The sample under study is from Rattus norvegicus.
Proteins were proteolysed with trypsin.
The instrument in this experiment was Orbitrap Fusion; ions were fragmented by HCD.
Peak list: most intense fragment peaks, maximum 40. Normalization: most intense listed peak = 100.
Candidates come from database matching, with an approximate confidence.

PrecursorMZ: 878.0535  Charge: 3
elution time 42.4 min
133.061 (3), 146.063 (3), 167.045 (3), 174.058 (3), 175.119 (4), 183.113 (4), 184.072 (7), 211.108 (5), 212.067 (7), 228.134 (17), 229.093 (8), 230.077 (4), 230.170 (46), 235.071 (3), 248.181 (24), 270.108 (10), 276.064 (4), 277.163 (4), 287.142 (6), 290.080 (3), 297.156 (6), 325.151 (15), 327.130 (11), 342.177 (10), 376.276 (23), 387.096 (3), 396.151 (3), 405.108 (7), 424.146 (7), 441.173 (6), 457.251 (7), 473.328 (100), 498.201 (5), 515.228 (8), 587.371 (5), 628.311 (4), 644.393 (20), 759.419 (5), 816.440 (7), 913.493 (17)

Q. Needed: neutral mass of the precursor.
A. The expression (m/z − 1.00728) × 3 evaluates to 2631.139 Da.

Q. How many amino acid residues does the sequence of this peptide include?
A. 23 residues in total.

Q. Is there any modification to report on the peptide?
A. Yes, this peptide carries acetylation on the N-terminus, carbamidomethylation on C8 and a TMT 6/10/11-plex tag on K23.

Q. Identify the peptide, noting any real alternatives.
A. [Acetyl]-MLNNLTDC[Carbamidomethyl]EDGDGGANPGDGNPK[TMT6plex]
Confidence: 99%
Other contenders: nothing close

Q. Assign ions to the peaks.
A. y1 376.28; y2 473.33; y3 587.37; y4 644.39; y5 759.42; y6 816.44; y7 913.49; y7²⁺ 457.25; b1 174.06; b2 287.14; b4 515.23; b5 628.31; b4-NH3 498.20; a1 146.06; int LN 228.13; int NN 229.09; int GDG 230.08; int PGD 270.11; int DC[Carbamidomethyl] 276.06; int C[Carbamidomethyl]E 290.08; int PGDG 327.13; int LNN 342.18; int DC[Carbamidomethyl]E-H2O 387.10; int DC[Carbamidomethyl]E 405.11; int PGDGN 441.17; cleaved tag 230.17

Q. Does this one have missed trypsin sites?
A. Zero.

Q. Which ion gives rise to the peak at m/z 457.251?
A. At m/z 457.251 the ion is y7²⁺, which denotes the last 7 residues (PGDGNPK), charge 2+.

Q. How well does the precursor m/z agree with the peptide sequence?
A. The error is +0.3 ppm relative to the theoretical m/z of 878.0533.